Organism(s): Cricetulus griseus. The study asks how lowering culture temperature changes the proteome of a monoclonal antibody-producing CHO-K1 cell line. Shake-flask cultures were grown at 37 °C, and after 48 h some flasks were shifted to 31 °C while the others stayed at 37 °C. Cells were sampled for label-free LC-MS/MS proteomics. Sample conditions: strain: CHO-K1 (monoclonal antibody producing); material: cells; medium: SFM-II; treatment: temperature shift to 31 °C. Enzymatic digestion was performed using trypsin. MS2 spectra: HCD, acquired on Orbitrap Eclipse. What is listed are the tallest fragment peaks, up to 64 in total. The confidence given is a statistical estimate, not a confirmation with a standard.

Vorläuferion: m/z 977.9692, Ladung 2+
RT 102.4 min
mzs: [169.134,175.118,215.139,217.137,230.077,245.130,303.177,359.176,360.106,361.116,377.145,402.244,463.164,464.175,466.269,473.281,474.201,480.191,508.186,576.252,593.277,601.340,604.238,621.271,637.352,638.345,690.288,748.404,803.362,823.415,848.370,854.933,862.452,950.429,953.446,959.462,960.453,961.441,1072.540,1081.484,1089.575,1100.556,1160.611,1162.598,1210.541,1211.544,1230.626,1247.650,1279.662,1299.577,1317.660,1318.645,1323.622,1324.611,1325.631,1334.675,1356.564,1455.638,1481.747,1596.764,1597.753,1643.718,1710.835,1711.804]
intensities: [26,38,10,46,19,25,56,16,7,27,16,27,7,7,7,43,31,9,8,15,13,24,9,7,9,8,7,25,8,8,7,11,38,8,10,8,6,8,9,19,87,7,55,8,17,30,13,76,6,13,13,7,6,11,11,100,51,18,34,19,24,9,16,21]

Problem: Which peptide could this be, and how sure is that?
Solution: LMNDFSSALNNFQAVQR
P(correct): 0.99

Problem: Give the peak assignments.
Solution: [(175.118, "y1"), (303.177, "y2"), (402.244, "y3"), (473.281, "y4"), (601.340, "y5"), (748.404, "y6"), (862.452, "y7"), (1089.575, "y9"), (1160.611, "y10"), (1247.650, "y11"), (1334.675, "y12"), (1481.747, "y13"), (1596.764, "y14"), (1710.835, "y15"), (245.130, "b2"), (359.176, "b3"), (474.201, "b4"), (621.271, "b5"), (959.462, "y8-NH3"), (1072.540, "y9-NH3"), (1230.626, "y11-NH3"), (1317.660, "y12-NH3"), (604.238, "b5-NH3"), (690.288, "b6-H2O"), (848.370, "b8-H2O"), (961.441, "b9-H2O"), (217.137, "a2"), (593.277, "a5"), (230.077, "int. ND"), (361.116, "int. MND"), (377.145, "int. NDF"), (464.175, "int. NDFS"), (508.186, "int. MNDF")]
Probably co-isolated: TLVSTVGSMMFNEGEAQR (2+), giving b2 215.139, y7 803.362, y8 950.429, y12 1356.564, y13 1455.638, y15 1643.718